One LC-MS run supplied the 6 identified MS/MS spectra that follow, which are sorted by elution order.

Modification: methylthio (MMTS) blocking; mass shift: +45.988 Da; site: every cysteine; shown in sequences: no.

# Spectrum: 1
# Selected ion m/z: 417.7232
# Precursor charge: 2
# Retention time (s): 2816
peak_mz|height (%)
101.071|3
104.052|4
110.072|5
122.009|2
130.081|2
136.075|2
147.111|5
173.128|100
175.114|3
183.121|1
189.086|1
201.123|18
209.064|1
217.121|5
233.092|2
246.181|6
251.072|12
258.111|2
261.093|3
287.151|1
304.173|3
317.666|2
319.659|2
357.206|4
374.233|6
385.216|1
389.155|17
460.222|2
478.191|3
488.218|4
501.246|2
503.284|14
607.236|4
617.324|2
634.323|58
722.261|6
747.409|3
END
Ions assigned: y1 (147.111), y2 (246.181), y3 (374.233), y4 (503.284), y5 (634.323), y5(2+) (317.666), y6 (747.409), b2 (201.123), a2 (173.128), a3 (304.173), internal EQ (258.111), internal MEQV (488.218), immonium Q (101.071), immonium M (104.052)
Likeliest peptide: SLMEQVK (0.99)

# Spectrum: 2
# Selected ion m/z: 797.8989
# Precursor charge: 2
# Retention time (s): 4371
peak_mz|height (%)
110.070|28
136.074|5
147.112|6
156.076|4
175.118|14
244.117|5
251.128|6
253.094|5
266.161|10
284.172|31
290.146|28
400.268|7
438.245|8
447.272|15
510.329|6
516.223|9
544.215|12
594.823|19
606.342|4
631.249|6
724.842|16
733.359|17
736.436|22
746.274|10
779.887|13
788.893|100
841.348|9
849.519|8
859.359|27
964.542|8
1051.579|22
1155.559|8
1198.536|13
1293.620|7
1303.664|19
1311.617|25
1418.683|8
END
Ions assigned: y1 (147.112), y2 (284.172), y6 (736.436), y7 (849.519), y8 (964.542), y9 (1051.579), y10(2+) (594.823), b5 (544.215), b6 (631.249), b7 (746.274), b8 (859.359), b11 (1198.536), b12 (1311.617), b13(2+) (724.842), y2-18 (266.161), b8-18 (841.348), b12-18 (1293.620), a5 (516.223), p-18(2+) (788.893), immonium H (110.070), immonium Y (136.074)
Likeliest peptide: EGGYHSDIPEILHK (0.99)

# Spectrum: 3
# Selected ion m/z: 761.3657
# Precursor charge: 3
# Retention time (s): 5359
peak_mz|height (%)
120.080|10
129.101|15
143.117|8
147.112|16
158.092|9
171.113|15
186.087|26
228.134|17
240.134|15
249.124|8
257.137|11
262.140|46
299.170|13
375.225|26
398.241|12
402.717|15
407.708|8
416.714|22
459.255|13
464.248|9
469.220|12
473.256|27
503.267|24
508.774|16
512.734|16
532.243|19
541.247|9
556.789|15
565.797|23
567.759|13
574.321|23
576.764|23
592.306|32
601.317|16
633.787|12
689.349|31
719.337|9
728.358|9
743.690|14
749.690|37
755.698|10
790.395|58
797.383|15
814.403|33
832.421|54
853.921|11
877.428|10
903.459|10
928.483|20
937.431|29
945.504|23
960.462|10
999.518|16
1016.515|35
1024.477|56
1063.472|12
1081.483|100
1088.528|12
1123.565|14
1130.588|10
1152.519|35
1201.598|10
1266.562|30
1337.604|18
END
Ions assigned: y1 (147.112), y2 (262.140), y3 (375.225), y5 (574.321), y6 (689.349), y7 (790.395), y8 (937.431), y8(2+) (469.220), y9(2+) (512.734), y10 (1081.483), y10(2+) (541.247), y11 (1152.519), y11(2+) (576.764), y12 (1266.562), y12(2+) (633.787), y13 (1337.604), b6 (719.337), b7 (832.421), b7(2+) (416.714), b8 (945.504), b8(2+) (473.256), b9(2+) (508.774), b10 (1130.588), b10(2+) (565.797), b11(2+) (601.317), b15(2+) (797.383), y1-18 (129.101), y9-64 (960.462), y10-18 (1063.472), y10-18(2+) (532.243), y11-64 (1088.528), y11-18(2+) (567.759), b2-17 (240.134), b2-18(2+) (120.080), b7-18 (814.403), b7-18(2+) (407.708), b8-17 (928.483), b8-18(2+) (464.248), b9-17 (999.518), b10-18(2+) (556.789), b11-18(2+) (592.306), p-17(3+) (755.698), internal GL-28 (143.117), internal AN-28 (158.092), internal GL (171.113), internal AN (186.087), internal LAN (299.170)
Likeliest peptide: QKEFEGLLANAGSM(ox)TDAQIDK (0.90)

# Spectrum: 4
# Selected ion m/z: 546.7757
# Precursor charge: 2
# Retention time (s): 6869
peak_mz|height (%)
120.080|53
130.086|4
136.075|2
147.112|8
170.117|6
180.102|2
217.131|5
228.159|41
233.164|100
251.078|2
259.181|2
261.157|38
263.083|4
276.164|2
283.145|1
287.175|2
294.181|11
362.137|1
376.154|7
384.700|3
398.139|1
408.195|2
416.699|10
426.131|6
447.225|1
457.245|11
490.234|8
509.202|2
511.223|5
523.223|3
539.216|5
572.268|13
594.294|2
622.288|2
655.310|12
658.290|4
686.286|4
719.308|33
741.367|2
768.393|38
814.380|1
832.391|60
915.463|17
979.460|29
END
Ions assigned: y1 (147.112), y2 (294.181), y3 (457.245), y4 (572.268), y5 (719.308), y6 (832.391), y6(2+) (416.699), y7 (979.460), y7(2+) (490.234), b2 (261.157), y1-17 (130.086), y5-64 (655.310), y6-64 (768.393), y6-18 (814.380), y6-64(2+) (384.700), y7-64 (915.463), a2 (233.164), internal IM(ox)D (376.154), internal FIM(ox) (408.195), internal M(ox)DY (426.131), internal FIM(ox)D (523.223), internal IM(ox)DY (539.216), immonium F (120.080), immonium Y (136.075)
Likeliest peptide: LFIM(ox)DYFK (0.99)

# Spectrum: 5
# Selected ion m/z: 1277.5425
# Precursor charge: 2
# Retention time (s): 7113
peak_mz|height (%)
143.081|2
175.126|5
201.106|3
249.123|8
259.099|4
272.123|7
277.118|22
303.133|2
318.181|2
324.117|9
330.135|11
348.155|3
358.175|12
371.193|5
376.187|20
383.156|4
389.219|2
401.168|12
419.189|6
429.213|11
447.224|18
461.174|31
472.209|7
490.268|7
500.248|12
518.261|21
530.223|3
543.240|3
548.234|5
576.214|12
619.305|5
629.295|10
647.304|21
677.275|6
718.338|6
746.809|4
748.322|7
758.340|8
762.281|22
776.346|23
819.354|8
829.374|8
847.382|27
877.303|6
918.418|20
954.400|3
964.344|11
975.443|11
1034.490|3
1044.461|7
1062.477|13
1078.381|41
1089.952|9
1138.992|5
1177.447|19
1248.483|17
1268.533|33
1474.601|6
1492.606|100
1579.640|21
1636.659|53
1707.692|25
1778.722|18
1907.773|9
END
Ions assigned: y2 (324.117), y3 (461.174), y5 (762.281), y6 (877.303), y7 (964.344), y8 (1078.381), y9 (1177.447), y10 (1248.483), y12 (1492.606), y12(2+) (746.809), y13 (1579.640), y14 (1636.659), y15 (1707.692), y16 (1778.722), y17 (1907.773), y17(2+) (954.400), y20(2+) (1089.952), b2 (277.118), b3 (376.187), b4 (447.224), b5 (518.261), b6 (647.304), b7 (776.346), b8 (847.382), b9 (918.418), b10 (975.443), b11 (1062.477), y12-18 (1474.601), b3-18 (358.175), b4-18 (429.213), b5-18 (500.248), b6-18 (629.295), b7-18 (758.340), b8-18 (829.374), b11-18 (1044.461), a2 (249.123), a5 (490.268), a6 (619.305), p-18(2+) (1268.533), internal AA (143.081), internal AAE (272.123), internal FVA (318.181), internal VAAE (371.193), internal FVAA (389.219), internal AAEE (401.168)
Likeliest peptide: EFVAAEEAAGSPFAVNSDWDHCR (0.99)

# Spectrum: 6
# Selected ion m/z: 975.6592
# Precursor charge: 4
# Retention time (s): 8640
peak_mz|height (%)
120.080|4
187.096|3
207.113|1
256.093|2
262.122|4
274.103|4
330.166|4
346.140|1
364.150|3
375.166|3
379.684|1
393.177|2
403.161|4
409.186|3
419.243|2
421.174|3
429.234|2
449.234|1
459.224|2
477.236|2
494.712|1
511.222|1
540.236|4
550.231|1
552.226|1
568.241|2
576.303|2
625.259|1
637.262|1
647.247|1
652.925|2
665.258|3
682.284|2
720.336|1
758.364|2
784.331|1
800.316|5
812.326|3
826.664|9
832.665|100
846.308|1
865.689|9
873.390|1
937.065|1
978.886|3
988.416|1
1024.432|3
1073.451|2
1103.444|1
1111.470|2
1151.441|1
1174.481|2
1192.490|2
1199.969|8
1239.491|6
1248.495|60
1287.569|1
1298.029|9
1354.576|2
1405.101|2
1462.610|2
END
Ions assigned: y3 (419.243), y6 (758.364), y6(2+) (379.684), y7 (873.390), y8 (988.416), y8(2+) (494.712), y9 (1103.444), y9(2+) (552.226), y14(2+) (846.308), y16(2+) (978.886), y16(3+) (652.925), y19(2+) (1151.441), y20(2+) (1199.969), y20(3+) (800.316), y21(2+) (1248.495), y21(3+) (832.665), y22(2+) (1298.029), y22(3+) (865.689), y23(2+) (1354.576), y24(2+) (1405.101), y24(3+) (937.065), y25(2+) (1462.610), y26(3+) (1024.432), y27(3+) (1073.451), y28(3+) (1111.470), b3 (274.103), b4 (421.174), b5 (568.241), b6 (682.284), b10 (1192.490), y21-18(2+) (1239.491), b3-18 (256.093), b4-18 (403.161), b5-18 (550.231), b6-17 (665.258), b7-17 (812.326), b10-18 (1174.481), b11-18 (1287.569), a4 (393.177), internal DTI (330.166), internal FDT-18 (346.140), internal FDT (364.150), internal FFN (409.186), internal DTIV (429.234), internal FDTI (477.236), internal FFDT (511.222), immonium F (120.080)
Likeliest peptide: ADSFFNFFDTIVPPTEDHKNEDDDDDDSHDLMR (0.99)

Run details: Source organism: Heligmosomoides polygyrus bakeri. The study compares the excretory-secretory proteins of Heligmosomoides polygyrus bakeri fourth-stage larvae, males and females, that developed in mice with dextran sulphate sodium-induced colitis or in untreated control mice. Larvae were collected six days after infection, cultured by sex, and their secreted proteins identified by LC-MS/MS. Sample conditions: material: excretory-secretory products; time: L4 stage (6 days post infection). Digested with trypsin. Recorded on LTQ Orbitrap Elite.